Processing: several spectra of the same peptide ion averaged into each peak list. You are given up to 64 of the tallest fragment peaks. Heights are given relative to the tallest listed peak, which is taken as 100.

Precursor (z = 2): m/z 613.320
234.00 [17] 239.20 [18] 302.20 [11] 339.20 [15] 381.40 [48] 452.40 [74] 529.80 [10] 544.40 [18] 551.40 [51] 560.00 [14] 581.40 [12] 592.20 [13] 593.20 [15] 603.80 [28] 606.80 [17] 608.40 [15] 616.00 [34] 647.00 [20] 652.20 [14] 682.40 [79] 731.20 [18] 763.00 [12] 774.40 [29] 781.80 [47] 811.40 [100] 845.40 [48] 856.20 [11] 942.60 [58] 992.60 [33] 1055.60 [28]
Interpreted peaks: 234.00 y2 | 381.40 y3 | 452.40 y4 | 544.40 b5 | 551.40 y5 | 682.40 y6 | 774.40 b7 | 811.40 y7 | 845.40 b8 | 942.60 y8 | 992.60 b9 | 1055.60 y9
Plausible peptides:
#1 LGLMEMVAFSK (prob. 99%)
Modifications: none | Elemental formula: C55H92N12O15S2 | Monoisotopic mass: 1224.6247 Da | Share of listed intensity explained: 64% | Cleavages seen: 8 of 10 | Stretches of unproven order: L1-G2, S10-K11

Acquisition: Sample species: Danio rerio. Fragmentation was done with CID. Fragments were measured at unit resolution, so match them within 0.5 m/z.